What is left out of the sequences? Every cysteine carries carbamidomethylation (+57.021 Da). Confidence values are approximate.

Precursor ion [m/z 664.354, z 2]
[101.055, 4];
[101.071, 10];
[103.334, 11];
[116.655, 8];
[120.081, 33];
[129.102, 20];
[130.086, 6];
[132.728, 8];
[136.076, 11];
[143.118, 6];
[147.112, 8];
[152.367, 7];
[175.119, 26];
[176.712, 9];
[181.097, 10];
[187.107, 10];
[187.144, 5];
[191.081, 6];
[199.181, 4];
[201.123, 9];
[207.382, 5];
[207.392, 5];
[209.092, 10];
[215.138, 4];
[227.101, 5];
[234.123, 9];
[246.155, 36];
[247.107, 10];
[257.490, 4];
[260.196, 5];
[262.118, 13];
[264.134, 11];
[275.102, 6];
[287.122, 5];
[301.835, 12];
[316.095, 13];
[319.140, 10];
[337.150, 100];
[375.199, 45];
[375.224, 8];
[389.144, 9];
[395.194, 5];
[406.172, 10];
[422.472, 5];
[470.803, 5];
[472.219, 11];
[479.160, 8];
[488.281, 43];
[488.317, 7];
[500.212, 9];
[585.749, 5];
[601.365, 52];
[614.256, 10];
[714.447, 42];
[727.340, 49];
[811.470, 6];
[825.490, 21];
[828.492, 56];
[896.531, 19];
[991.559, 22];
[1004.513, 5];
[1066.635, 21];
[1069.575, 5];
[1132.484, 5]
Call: [Gln->pyro-Glu]-QPQYNLLIEAR 0.99
Mods: cyclisation to pyroglutamate on the N-terminus
Bond coverage: 9 of 10
Residues the ladder does not order: Q1-P2
Fragment ions:
| m/z | ion |
|---|---|
| 175.119 | y1 |
| 246.155 | y2 |
| 375.199 | y3 |
| 488.281 | y4 |
| 601.365 | y5 |
| 714.447 | y6 |
| 828.492 | y7 |
| 991.559 | y8 |
| 209.092 | b2 |
| 337.150 | b3 |
| 500.212 | b4 |
| 614.256 | b5 |
| 727.340 | b6 |
| 811.470 | y7-NH3 |
| 191.081 | b2-H2O |
| 319.140 | b3-H2O |
| 181.097 | a2 |
| 472.219 | a4 |
| 406.172 | int(QYN) |
| 101.071 | immonium Q |
| 136.076 | immonium Y |

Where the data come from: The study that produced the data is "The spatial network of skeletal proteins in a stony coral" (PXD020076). Sample organism: Stylophora pistillata. Bleached skeletal powder cross-linked with BS3 (5 or 10 mM), decalcified in 0.5 M EDTA into soluble and insoluble fractions, SDS-PAGE stacked, in-gel trypsin digestion; C18 reversed-phase LC-MS/MS on Q Exactive HF, cross-link search. The protease used was trypsin. Data acquired on Q Exactive HF.